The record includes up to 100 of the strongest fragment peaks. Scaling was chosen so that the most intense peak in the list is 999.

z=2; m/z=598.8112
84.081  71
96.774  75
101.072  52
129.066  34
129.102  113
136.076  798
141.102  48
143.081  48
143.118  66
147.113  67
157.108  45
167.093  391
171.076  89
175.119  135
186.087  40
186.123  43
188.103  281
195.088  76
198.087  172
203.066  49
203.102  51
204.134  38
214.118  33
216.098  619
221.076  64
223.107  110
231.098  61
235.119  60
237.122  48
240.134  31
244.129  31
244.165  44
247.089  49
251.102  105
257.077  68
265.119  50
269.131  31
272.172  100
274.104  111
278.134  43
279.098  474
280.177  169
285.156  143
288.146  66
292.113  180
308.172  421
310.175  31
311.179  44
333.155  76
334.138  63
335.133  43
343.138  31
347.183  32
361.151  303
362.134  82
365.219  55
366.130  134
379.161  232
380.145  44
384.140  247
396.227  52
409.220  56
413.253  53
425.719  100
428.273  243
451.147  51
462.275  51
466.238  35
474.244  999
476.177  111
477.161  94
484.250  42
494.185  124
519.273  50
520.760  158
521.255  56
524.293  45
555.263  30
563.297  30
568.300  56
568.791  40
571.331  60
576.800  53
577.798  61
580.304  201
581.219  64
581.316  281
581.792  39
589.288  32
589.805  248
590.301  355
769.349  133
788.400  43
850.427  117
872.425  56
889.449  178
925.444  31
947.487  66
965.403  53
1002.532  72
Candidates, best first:
- H[+57.0215]LTGTSDRPR 0.75
- [+57.0215]-HLTGTSDRPR 0.10
Assigned peaks (top candidate): y1-18 (157.108); a1 (167.093); y1 (175.119); y2 (272.172); a2 (280.177); b2 (308.172); b3 (409.220); y3 (428.273); b4 (466.238); precursor-18^2+ (589.805); precursor-17^2+ (590.301); b7 (769.349); y7 (788.400); y8-17 (872.425); y8 (889.449); b8 (925.444); y9 (1002.532)

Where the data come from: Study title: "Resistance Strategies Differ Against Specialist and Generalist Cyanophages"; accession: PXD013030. Sample conditions: organism: Synechococcus; treatment: cyanophage infection. The peptides result from digestion with trypsin. Precursors were fragmented using HCD; instrument: Q Exactive.